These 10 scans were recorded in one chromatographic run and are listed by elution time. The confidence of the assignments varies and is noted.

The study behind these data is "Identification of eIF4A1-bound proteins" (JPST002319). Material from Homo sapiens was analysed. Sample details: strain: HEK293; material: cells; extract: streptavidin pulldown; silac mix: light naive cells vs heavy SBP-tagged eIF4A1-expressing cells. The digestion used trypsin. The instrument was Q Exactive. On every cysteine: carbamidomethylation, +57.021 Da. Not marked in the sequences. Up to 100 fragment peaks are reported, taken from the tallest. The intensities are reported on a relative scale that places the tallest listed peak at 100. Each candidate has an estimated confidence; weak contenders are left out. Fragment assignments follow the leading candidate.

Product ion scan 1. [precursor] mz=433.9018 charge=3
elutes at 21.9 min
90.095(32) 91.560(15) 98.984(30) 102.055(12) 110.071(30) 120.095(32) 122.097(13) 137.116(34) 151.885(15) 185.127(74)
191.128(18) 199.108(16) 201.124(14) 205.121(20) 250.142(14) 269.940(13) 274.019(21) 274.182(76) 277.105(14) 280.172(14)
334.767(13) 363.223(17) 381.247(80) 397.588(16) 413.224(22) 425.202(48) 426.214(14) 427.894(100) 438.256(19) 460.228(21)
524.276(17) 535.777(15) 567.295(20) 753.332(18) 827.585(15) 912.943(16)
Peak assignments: 185.127 y1 +R[Label:13C(6)15N(4)]; 381.247 y3 +PV; 191.128 y3^2; 274.182 y4^2 +R[Label:13C(6)15N(4)]; 438.256 y7^2 +VND; 567.295 y9^2 +EE; 425.202 b3 +R[Label:13C(6)15N(4)]EE; 524.276 b4 +V; 460.228 b7^2 +NDR[Label:13C(6)15N(4)]; 427.894 parent-H2O^3; 102.055 imm E
Suggested sequence: R[Label:13C(6)15N(4)]EEVNDR[Label:13C(6)15N(4)]PVR[Label:13C(6)15N(4)]
Posterior probability: 0.99
PTMs: a heavy SILAC label on R1, a heavy SILAC label on R7 and a heavy SILAC label on R10
Formula: C33[13C]18H88N8[15N]12O18
Mass error: +0.2 ppm
Backbone bonds with an ion: 6 of 9
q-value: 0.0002
Precursor neutral mass: 1298.684 Da
Order not shown by the fragments: N5-D6, P8-V9

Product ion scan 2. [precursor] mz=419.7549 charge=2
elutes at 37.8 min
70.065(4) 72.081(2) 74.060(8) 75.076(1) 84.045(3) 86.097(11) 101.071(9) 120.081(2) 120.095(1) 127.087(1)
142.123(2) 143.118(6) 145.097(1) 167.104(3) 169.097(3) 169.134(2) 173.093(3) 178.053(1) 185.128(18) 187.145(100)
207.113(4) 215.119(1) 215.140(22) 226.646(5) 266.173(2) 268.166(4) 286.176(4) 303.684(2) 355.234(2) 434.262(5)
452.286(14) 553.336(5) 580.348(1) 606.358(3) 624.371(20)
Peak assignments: 185.128 y1 +R[Label:13C(6)15N(4)]; 355.234 y3 +AV; 452.286 y4 +P; 226.646 y4^2; 553.336 y5 +T; 624.371 y6 +A; 215.140 b2 +TL; 286.176 b3 +A; 606.358 y6-H2O; 303.684 y6-H2O^2; 268.166 b3-H2O; 74.060 a1; 187.145 a2; 145.097 int. AT-CO; 169.097 int. PA; 173.093 int. AT; 70.065 imm P; 72.081 imm V; 86.097 imm L/I
Suggested sequence: TLATPAVR[Label:13C(6)15N(4)]
Posterior probability: 0.99
PTMs: a heavy SILAC label on R8
Formula: C30[13C]6H65N7[15N]4O11
Mass error: +0.6 ppm
Backbone bonds with an ion: 5 of 7
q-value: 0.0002
Precursor neutral mass: 837.495 Da
Order not shown by the fragments: T1-L2, A6-V7

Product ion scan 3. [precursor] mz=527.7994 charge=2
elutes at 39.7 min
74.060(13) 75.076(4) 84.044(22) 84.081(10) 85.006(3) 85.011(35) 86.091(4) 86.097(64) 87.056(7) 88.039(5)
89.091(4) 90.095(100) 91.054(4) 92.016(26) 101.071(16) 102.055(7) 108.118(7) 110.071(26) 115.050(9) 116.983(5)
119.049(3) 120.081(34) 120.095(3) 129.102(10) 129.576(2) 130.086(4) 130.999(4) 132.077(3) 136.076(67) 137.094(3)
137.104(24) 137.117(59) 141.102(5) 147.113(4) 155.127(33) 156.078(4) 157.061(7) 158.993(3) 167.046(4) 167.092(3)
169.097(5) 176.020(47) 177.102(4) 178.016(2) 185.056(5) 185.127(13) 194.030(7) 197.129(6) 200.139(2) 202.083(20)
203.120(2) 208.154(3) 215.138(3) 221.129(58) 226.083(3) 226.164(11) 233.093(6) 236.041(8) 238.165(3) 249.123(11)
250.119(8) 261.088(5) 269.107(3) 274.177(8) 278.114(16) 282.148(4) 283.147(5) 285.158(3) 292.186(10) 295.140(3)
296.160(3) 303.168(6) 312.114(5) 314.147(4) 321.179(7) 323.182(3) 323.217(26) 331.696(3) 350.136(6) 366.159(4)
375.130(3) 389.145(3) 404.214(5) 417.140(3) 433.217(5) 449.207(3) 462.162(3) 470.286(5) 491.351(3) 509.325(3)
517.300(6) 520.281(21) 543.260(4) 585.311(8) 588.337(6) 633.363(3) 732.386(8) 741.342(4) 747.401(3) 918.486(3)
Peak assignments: 155.127 y1 +K[Label:13C(6)15N(2)]; 226.164 y2 +A; 323.217 y3 +P; 470.286 y4 +F; 918.486 y8; 323.182 b3 +K[Label:13C(6)15N(2)]GE; 585.311 b5 +YV; 732.386 b6 +F; 137.117 y1-H2O; 208.154 y2-H2O; 84.044 imm E-H2O; 102.055 imm E; 120.081 imm F; 136.076 imm Y
Suggested sequence: K[Label:13C(6)15N(2)]GEYVFPAK[Label:13C(6)15N(2)]
Posterior probability: 0.60
Precursor neutral mass: 1053.584 Da

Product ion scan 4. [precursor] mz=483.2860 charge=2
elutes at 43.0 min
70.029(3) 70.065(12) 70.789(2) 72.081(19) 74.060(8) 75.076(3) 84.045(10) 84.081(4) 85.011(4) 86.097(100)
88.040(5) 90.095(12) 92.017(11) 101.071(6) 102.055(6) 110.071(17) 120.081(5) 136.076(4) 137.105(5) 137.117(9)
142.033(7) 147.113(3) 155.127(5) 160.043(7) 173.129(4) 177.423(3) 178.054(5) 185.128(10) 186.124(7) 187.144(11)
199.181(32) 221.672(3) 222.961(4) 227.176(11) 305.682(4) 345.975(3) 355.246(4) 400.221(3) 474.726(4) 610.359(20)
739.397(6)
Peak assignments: 185.128 y1 +R[Label:13C(6)15N(4)]; 400.221 y3 +QS; 610.359 y5 +PI; 305.682 y5^2; 739.397 y6 +E; 227.176 b2 +II; 199.181 a2; 70.065 imm P; 84.045 imm E-H2O; 86.097 imm L/I; 101.071 imm Q; 102.055 imm E
Suggested sequence: IIEPIQSR[Label:13C(6)15N(4)]
Posterior probability: 0.95
PTMs: a heavy SILAC label on R8
Formula: C36[13C]6H74N8[15N]4O13
Mass error: -0.7 ppm
Backbone bonds with an ion: 4 of 7
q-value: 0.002
Precursor neutral mass: 964.557 Da
Order not shown by the fragments: P4-I5, Q6-S7

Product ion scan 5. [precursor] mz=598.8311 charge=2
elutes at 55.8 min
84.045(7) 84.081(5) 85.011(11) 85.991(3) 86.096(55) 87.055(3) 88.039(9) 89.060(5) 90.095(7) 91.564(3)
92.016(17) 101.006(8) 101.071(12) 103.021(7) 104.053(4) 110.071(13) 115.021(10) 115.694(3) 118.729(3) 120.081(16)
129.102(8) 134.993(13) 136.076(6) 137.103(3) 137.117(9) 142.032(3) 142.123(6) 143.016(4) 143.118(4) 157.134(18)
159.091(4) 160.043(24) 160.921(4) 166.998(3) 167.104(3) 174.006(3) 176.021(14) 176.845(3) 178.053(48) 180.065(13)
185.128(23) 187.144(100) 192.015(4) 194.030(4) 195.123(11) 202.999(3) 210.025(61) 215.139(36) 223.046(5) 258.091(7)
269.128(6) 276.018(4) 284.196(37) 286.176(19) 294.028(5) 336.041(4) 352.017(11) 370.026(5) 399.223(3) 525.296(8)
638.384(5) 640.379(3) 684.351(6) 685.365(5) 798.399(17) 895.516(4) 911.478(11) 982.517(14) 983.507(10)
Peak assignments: 185.128 y1 +R[Label:13C(6)15N(4)]; 284.196 y2 +V; 399.223 y3 +D; 684.351 y6 +GVE; 798.399 y7 +N; 911.478 y8 +L; 982.517 y9 +A; 215.139 b2 +TI; 286.176 b3 +A; 187.144 a2; 84.045 imm E-H2O; 86.096 imm L/I; 87.055 imm N; 88.039 imm D
Suggested sequence: TIALNGVEDVR[Label:13C(6)15N(4)]
Posterior probability: 0.99
PTMs: a heavy SILAC label on R11
Formula: C44[13C]6H87N11[15N]4O18
Mass error: +3.4 ppm
Backbone bonds with an ion: 7 of 10
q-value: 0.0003
Precursor neutral mass: 1195.648 Da
Order not shown by the fragments: T1-I2, G6-E8

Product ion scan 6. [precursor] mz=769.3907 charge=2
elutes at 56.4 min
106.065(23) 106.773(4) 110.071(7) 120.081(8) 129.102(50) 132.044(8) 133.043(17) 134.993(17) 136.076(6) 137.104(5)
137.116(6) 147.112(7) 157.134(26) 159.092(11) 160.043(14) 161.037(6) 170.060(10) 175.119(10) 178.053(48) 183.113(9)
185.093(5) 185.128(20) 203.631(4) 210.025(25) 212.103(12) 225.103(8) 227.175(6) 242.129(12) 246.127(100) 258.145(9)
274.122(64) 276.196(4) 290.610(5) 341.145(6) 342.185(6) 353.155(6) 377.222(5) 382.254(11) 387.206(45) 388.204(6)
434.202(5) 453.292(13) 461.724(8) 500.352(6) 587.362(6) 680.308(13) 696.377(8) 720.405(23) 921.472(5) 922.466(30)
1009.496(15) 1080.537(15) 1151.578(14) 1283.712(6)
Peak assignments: 382.254 y4; 453.292 y5 +A; 696.377 y7 +NE; 922.466 y9 +PE; 1009.496 y10 +S; 1080.537 y11 +A; 1151.578 y12 +A; 274.122 b2 +CL; 387.206 b3 +L; 137.116 y1-H2O; 133.043 a1; 246.127 a2; 157.134 int. LA-CO; 185.093 int. SP; 185.128 int. LA; 227.175 int. LL; 341.145 int. PEN
Suggested sequence: CLLAASPENEAGGLK[Label:13C(6)15N(2)]
Posterior probability: 0.99
PTMs: a heavy SILAC label on K15
Formula: C58[13C]6H108N16[15N]2O23S
Mass error: -1.9 ppm
Backbone bonds with an ion: 8 of 14
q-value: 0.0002
Precursor neutral mass: 1536.767 Da
Order not shown by the fragments: C1-L2, P7-E8, N9-E10, G12-K15

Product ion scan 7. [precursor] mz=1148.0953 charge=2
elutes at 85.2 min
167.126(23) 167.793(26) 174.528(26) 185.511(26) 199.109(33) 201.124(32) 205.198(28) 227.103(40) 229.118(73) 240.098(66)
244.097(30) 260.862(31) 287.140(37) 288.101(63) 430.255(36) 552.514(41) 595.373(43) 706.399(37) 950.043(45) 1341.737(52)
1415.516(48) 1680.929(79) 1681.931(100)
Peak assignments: 1341.737 y12; 1680.929 y15 +PEL; 229.118 b2 +VE; 201.124 a2; 1681.931 y15 isotope
Suggested sequence: VEEQEPELTSTPNFVVEVIK[Label:13C(6)15N(2)]
Posterior probability: 0.60
Precursor neutral mass: 2294.176 Da

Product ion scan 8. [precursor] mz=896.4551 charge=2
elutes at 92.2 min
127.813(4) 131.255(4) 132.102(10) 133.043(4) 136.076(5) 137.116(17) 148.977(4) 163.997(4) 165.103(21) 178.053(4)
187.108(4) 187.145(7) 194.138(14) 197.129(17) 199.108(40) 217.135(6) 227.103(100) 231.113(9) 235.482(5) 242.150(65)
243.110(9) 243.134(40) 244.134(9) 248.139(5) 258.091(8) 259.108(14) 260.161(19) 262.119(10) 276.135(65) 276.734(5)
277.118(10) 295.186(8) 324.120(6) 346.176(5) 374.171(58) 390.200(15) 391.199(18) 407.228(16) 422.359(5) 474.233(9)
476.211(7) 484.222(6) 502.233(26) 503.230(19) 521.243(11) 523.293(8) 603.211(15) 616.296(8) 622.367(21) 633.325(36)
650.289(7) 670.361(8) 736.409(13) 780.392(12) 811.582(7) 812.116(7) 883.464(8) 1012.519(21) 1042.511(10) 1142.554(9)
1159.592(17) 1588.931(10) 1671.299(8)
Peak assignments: 132.102 y1 +L; 260.161 y2 +Q; 407.228 y3 +F; 633.325 y5 +PE; 780.392 y6 +F; 523.293 b5; 622.367 b6 +V; 736.409 b7 +N; 1012.519 b9 +FE; 1159.592 b10 +F; 242.150 y2-H2O; 243.134 y2-NH3; 390.200 y3-NH3; 616.296 y5-NH3; 197.129 b2-H2O; 1142.554 b10-NH3; 187.145 a2; 295.186 int. TGK[Label:13C(6)15N(2)]; 374.171 int. EFP; 476.211 int. DVNF; 502.233 int. PEFQ; 521.243 int. FEFP
Suggested sequence: LTGK[Label:13C(6)15N(2)]DVNFEFPEFQL
Posterior probability: 0.99
PTMs: a heavy SILAC label on K4
Formula: C78[13C]6H122N16[15N]2O25
Mass error: -0.8 ppm
Backbone bonds with an ion: 8 of 14
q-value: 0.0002
Precursor neutral mass: 1790.896 Da
Order not shown by the fragments: L1-D5, F8-E9, P11-E12

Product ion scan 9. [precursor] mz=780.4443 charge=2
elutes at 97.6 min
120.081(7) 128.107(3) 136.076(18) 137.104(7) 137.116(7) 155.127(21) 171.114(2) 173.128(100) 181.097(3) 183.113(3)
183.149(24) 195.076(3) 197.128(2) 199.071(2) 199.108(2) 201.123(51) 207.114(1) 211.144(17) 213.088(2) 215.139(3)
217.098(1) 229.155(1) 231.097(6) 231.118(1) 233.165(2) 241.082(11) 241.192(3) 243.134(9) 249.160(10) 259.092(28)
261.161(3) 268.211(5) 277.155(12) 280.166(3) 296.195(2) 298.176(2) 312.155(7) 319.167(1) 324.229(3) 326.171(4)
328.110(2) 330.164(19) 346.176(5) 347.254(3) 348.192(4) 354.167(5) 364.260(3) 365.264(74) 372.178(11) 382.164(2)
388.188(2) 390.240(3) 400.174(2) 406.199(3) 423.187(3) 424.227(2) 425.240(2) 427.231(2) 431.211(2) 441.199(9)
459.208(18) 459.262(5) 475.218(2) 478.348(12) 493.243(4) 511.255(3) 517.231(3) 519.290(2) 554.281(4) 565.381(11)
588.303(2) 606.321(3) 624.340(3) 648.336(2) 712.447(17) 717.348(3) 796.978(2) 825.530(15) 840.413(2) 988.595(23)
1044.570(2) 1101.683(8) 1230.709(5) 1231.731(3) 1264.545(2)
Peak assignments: 155.127 y1 +K[Label:13C(6)15N(2)]; 268.211 y2 +I; 365.264 y3 +P; 478.348 y4 +L; 565.381 y5 +S; 712.447 y6 +F; 825.530 y7 +L; 988.595 y8 +Y; 1101.683 y9 +I; 1230.709 y10 +E; 201.123 b2 +SL; 330.164 b3 +E; 459.208 b4 +E; 137.116 y1-H2O; 347.254 y3-H2O; 183.113 b2-H2O; 312.155 b3-H2O; 441.199 b4-H2O; 554.281 b5-H2O; 717.348 b6-H2O; 173.128 a2; 431.211 a4; 183.149 int. LP-CO; 211.144 int. LP; 215.139 int. LE-CO; 231.097 int. EE-CO; 233.165 int. LF-CO; 241.082 int. EE-H2O; 243.134 int. LE; 249.160 int. IY-CO; 259.092 int. EE; 261.161 int. LF; 277.155 int. IY; 280.166 int. SLP-H2O; 298.176 int. SLP; 324.229 int. LPI; 348.192 int. LFS; 354.167 int. LEE-H2O; 372.178 int. LEE; 388.188 int. EIY-H2O; 390.240 int. IYL; 406.199 int. EIY; 511.255 int. YLFS; 120.081 imm F; 136.076 imm Y
Suggested sequence: SLEEIYLFSLPIK[Label:13C(6)15N(2)]
Posterior probability: 0.99
PTMs: a heavy SILAC label on K13
Formula: C69[13C]6H118N12[15N]2O21
Mass error: +0.2 ppm
Backbone bonds with an ion: 11 of 12
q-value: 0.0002
Precursor neutral mass: 1558.874 Da
Order not shown by the fragments: S1-L2

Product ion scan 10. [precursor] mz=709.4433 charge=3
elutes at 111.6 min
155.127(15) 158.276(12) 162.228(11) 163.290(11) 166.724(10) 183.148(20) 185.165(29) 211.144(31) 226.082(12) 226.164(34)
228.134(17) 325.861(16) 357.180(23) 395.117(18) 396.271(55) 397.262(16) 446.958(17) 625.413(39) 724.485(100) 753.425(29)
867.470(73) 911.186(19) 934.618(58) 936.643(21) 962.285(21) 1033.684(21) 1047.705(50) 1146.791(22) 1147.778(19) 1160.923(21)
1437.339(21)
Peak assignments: 155.127 y1 +K[Label:13C(6)15N(2)]; 226.164 y2 +A; 396.271 y4 +GL; 753.425 y7 +ELD; 867.470 y8 +N; 625.413 b5; 724.485 b6 +V; 934.618 b8 +PL; 1047.705 b9 +I; 1146.791 b10 +V; 183.148 int. PL-CO; 211.144 int. PL; 228.134 int. IN
Suggested sequence: K[Label:13C(6)15N(2)]YILVVPLIVINELDGLAK[Label:13C(6)15N(2)]
Posterior probability: 0.99
PTMs: a heavy SILAC label on K1 and a heavy SILAC label on K19
Formula: C89[13C]12H172N18[15N]4O26
Mass error: -0.8 ppm
Backbone bonds with an ion: 10 of 18
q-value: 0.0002
Precursor neutral mass: 2125.308 Da
Order not shown by the fragments: K1-V5, P7-L8, E13-D15, G16-L17